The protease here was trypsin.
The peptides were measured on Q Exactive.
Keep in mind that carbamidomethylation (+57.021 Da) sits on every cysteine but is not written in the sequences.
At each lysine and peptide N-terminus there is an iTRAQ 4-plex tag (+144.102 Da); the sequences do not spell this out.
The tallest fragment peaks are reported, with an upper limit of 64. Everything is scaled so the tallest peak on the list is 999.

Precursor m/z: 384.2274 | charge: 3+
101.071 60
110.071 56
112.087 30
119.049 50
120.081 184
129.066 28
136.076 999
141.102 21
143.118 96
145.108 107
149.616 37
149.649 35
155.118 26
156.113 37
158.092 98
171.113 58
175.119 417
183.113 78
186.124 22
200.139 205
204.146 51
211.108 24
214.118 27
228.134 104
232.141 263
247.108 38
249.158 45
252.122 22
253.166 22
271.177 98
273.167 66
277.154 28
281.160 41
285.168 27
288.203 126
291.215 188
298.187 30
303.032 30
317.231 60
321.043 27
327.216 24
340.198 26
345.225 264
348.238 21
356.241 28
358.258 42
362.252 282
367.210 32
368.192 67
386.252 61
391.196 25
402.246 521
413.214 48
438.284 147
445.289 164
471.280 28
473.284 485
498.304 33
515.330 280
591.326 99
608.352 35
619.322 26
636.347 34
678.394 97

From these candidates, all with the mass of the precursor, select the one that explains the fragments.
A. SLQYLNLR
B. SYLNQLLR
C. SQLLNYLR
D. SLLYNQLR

SLQYLNLR, listed as A. Tally of matched b and y ions: 9 for A, 3 for B, 5 for C and 4 for D.

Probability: 99%
Assigned peaks: immonium Q (101.07), immonium R-17 (112.09), immonium Y (136.08), cleaved tag (145.11), y1-17 (158.09), y1 (175.12), internal-LN-28 (200.14), a1 (204.15), internal-LN (228.13), b1 (232.14), internal-YL-28 (249.16), y2-17 (271.18), internal-YL (277.15), y2 (288.20), a2 (317.23), b2-18 (327.22), b2 (345.23), internal-YLN (391.20), y3 (402.25), a3 (445.29), b3 (473.28), y4-17 (498.30), y4 (515.33), a4 (608.35), b4-17 (619.32), b4 (636.35), y5 (678.39)